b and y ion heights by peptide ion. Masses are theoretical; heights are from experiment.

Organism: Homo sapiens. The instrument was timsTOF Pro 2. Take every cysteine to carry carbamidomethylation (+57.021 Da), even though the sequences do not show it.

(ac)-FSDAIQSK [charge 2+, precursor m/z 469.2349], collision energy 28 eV
234.145[20] = y2
277.118[28] = b2
475.287[100] = y4
546.325[12] = y5
661.352[34] = y6
704.325[29] = b6
791.357[5] = b7

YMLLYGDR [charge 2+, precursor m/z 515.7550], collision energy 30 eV
295.111[22] = b2
347.167[25] = y3
408.195[16] = b3
510.231[59] = y4
521.279[21] = b4
623.315[36] = y5
736.399[100] = y6
867.439[36] = y7

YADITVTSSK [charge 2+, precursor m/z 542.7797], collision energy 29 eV
235.108[20] = b2
321.177[11] = y3
350.135[24] = b3
422.225[20] = y4
463.219[19] = b4
521.293[20] = y5
564.266[9] = b5
622.341[89] = y6
663.335[9] = b6
735.425[31] = y7
764.383[9] = b7
850.452[75] = y8
851.415[12] = b8
921.489[100] = y9

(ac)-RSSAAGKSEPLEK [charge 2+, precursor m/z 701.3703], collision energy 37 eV
276.155[14] = y2
444.220[22] = b4
515.257[16] = b5
572.279[15] = b6
830.462[10] = y7
887.483[100] = y8
958.520[26] = y9
1116.589[21] = y11

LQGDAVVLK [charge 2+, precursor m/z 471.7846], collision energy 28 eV
242.150[27] = b2
260.197[33] = y2
299.171[13] = b3
359.265[47] = y3
414.198[17] = b4
458.334[24] = y4
529.371[18] = y5
584.304[40] = b6
644.398[20] = y6
683.372[14] = b7
701.419[100] = y7
829.478[23] = y8

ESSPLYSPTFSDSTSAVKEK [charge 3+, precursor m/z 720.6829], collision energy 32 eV
217.082[31] = b2
276.155[11] = y2
287.682[34] = y5^2+
304.114[37] = b3
401.167[37] = b4
404.250[52] = y3
503.319[30] = y4
514.251[29] = b5
574.356[30] = y5
599.801[45] = y11^2+
650.325[13] = y12^2+
661.388[26] = y6
677.314[27] = b6
698.851[44] = y13^2+
742.367[88] = y14^2+
762.436[21] = y7
764.346[29] = b7
823.899[93] = y15^2+
849.468[25] = y8
880.441[83] = y16^2+
928.967[100] = y17^2+
962.447[39] = b9
964.495[38] = y9
972.483[5] = y18^2+
1016.000[41] = y19^2+
1051.527[38] = y10
1109.515[13] = b10
1196.547[20] = b11
1198.595[22] = y11
1396.695[5] = y13

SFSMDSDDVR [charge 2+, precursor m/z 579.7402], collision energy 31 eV
235.108[34] = b2
274.187[39] = y2
322.140[31] = b3
504.241[48] = y4
591.273[57] = y5
655.239[15] = b6
706.300[100] = y6
837.341[89] = y7
924.373[16] = y8

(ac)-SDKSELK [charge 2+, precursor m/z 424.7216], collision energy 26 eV
260.197[39] = y2
389.239[13] = y3
460.204[18] = b4
476.271[100] = y4
589.246[74] = b5
604.366[21] = y5
702.330[29] = b6
719.393[52] = y6

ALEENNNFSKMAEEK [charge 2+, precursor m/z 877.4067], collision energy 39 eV
476.235[81] = y4
607.276[100] = y5
671.299[37] = b6
785.342[80] = b7
822.403[84] = y7
1019.443[39] = b9
1083.514[63] = y9
1278.578[96] = b11
1311.600[89] = y11
1349.615[14] = b12

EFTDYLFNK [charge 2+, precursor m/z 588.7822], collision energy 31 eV
277.118[36] = b2
408.224[25] = y3
493.193[35] = b4
521.308[48] = y4
684.372[34] = y5
799.398[23] = y6
900.446[100] = y7
1047.515[12] = y8

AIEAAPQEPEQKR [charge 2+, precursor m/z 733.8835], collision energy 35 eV
314.171[100] = b3
456.245[88] = b5
657.368[66] = y5
810.399[61] = b8
1011.522[75] = y8
1153.596[71] = y10